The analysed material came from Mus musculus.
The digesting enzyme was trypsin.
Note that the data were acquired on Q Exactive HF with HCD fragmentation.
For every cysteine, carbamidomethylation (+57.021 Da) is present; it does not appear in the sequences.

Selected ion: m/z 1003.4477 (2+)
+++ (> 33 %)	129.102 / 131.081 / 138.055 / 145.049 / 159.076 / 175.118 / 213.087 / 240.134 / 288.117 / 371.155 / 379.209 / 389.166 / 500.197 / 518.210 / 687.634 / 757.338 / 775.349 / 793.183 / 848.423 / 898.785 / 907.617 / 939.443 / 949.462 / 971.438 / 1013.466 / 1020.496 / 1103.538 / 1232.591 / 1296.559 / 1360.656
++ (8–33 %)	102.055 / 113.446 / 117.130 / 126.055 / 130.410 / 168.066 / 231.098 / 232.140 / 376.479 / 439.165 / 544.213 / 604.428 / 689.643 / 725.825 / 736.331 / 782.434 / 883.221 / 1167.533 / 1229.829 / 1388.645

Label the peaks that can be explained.
175.118 y1 +R; 232.140 y2 +G; 379.209 y3 +F; 1013.466 y8; 159.076 b2 +SA; 288.117 b3 +E; 389.166 b4 +T; 518.210 b5 +E; 775.349 b7 +KE; 848.423 y7-CH4SO; 736.331 y12-NH3^2; 371.155 b4-H2O; 500.197 b5-H2O; 757.338 b7-H2O; 131.081 a2; 971.438 prec-CH4SO^2; 102.055 imm(E)

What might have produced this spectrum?
#1 SAETEKEM[Oxidation]ATM[Oxidation]KEEFGR (confident, 99%)